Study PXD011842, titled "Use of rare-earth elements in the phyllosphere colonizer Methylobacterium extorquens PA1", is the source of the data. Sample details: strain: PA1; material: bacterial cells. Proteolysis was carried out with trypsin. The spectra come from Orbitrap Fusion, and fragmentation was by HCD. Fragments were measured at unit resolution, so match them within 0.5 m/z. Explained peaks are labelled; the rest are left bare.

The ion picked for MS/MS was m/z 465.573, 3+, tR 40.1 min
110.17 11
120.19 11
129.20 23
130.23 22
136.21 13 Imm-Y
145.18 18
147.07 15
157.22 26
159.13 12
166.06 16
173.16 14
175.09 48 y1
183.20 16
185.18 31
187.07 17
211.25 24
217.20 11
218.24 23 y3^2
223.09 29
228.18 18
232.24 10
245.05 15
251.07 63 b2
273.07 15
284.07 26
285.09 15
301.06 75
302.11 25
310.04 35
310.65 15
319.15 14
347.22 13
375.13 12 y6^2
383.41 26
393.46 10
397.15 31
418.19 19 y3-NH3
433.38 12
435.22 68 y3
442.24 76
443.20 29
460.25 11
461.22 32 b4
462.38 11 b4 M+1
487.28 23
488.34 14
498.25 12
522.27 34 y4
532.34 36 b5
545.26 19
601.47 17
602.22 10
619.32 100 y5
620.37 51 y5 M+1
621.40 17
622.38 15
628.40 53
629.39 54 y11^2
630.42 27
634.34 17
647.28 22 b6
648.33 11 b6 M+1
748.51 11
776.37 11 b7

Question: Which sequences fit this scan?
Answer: HLPLADEPSPYR (near certain, 99%)

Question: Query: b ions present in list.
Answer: b2, b4, b5, b6 and b7.

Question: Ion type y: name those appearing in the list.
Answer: y1, y3, y4, y5, y6 and y11.